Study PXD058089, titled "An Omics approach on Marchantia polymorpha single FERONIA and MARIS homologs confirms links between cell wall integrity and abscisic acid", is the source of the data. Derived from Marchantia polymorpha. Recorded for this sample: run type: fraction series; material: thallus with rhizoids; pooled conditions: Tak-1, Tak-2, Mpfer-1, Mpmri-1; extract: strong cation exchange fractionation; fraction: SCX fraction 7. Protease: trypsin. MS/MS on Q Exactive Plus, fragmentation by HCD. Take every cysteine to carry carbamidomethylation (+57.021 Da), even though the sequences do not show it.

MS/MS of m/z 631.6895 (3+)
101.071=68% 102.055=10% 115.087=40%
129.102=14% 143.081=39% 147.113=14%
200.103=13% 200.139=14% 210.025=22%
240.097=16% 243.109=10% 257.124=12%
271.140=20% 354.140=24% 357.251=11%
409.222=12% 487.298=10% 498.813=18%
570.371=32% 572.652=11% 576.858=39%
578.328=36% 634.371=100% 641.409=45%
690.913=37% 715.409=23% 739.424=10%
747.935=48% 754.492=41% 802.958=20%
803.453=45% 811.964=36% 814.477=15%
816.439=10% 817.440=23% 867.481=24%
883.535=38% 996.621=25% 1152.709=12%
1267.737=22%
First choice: AAQQNLN[+0.9840]GVLELAGRPIK (confidence 0.99)
Modifications: deamidation on N7 | Formula: C82H141N25O26 | Error: -0.7 ppm | Matched intensity: 82% | Bonds covered: 14 of 17 | Measured neutral mass: 1892.047 Da | Order not fixed by the main ion series: G8-V9, G14-R15
Assignments: imm(Q) (101.071) | imm(E) (102.055) | a2 (115.087) | y1-H2O (129.102) | b2 (143.081) | y1 (147.113) | int AQ (200.103) | int QN (243.109) | int QQ (257.124) | b3 (271.140) | y3 (357.251) | y9^2 (498.813) | y5 (570.371) | y11^2 (576.858) | y12^2 (634.371) | y6 (641.409) | y13^2 (690.913) | y14-NH3^2 (739.424) | y14^2 (747.935) | y7 (754.492) | y15-H2O^2 (802.958) | y15-NH3^2 (803.453) | y15^2 (811.964) | b16^2 (817.440) | y16-NH3^2 (867.481) | y8 (883.535) | y9 (996.621) | y11 (1152.709) | y12 (1267.737)